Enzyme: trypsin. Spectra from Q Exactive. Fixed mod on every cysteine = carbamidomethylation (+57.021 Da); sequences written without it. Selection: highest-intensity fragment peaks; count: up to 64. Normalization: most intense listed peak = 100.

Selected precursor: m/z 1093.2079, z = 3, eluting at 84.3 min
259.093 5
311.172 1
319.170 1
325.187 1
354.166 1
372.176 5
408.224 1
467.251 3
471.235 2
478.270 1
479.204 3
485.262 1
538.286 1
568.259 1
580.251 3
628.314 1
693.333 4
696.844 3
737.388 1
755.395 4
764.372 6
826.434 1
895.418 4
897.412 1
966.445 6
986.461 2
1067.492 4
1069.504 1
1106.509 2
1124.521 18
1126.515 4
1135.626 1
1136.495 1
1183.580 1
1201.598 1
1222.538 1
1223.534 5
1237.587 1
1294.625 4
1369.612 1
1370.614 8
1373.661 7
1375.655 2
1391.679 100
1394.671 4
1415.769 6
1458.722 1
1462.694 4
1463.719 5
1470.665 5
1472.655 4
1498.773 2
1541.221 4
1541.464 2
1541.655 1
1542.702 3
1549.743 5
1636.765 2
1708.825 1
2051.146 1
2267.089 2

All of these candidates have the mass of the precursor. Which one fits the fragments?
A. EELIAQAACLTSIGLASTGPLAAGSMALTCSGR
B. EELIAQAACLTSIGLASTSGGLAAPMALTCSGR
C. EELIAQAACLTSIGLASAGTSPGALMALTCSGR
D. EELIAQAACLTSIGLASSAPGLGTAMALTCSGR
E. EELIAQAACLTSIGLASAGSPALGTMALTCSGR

D, which is EELIAQAACLTSIGLASSAPGLGTAMALTCSGR. Ion types: b and y; matched: 16 for A, 14 for B, 14 for C, 21 for D and 15 for E.

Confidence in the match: 90%
Peak identities: 1391.68 y14, 1124.52 y11, 1373.66 y14-H2O, 764.37 y7, 966.45 y9, 372.18 b3, 1549.74 y16, 259.09 b2, 693.33 y6, 895.42 y8, 1067.49 y10, 755.40 b7, 1462.69 y15, 1294.63 y13, 580.25 y5, 479.20 y4, 467.25 b4-H2O, 986.46 b9, 1636.77 y17, 1106.51 y11-H2O, 354.17 b3-H2O, 1237.59 y12, 737.39 b7-H2O, 826.43 b8, 319.17 y3, 485.26 b4, 325.19 int(PGLG), 538.29 b5-H2O, 1183.58 b11-NH3